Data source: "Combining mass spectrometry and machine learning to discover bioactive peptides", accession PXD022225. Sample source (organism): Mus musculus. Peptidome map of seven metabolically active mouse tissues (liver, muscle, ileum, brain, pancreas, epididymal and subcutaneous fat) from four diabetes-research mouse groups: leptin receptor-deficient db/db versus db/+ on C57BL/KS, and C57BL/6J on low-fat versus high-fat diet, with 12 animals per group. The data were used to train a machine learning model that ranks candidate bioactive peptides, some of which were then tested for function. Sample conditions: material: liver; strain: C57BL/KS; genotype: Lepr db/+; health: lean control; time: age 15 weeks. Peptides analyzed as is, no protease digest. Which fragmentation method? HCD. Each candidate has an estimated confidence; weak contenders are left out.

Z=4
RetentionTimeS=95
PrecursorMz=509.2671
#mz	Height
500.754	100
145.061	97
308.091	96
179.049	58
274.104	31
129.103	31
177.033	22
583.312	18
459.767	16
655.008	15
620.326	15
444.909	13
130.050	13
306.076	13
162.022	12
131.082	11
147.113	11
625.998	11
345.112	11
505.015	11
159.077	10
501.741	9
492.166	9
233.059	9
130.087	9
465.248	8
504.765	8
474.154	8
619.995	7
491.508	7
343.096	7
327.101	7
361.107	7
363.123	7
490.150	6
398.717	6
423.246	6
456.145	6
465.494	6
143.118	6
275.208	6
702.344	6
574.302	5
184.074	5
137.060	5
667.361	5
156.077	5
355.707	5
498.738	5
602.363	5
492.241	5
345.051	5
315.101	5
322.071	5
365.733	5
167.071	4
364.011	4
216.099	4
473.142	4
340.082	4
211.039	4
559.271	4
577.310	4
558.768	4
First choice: ASQATKDGKNDKKEEEKK
How sure: highly likely, 90%
Modifications: none
Formula: C83H144N26O33
Explained intensity: 23%
Bonds covered: 8 of 17
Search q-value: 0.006
Residues the ladder does not order: A4-D7, G8-K9, N10-D11, K12-E16
Ion assignments:
ion	m/z
y1-H2O	129.10
y1-NH3	130.09
a2	131.08
y1	147.11
b2	159.08
y2	275.21
y11 3+	444.91
y7 2+	459.77
y17 4+	491.51
parent-H2O 4+	504.77
parent-NH3 4+	505.02
b11 2+	558.77
b11 2+ isotope	559.27
y9 2+	574.30
y15 3+	583.31
y16 3+	626.00
y17 3+	655.01
b7	702.34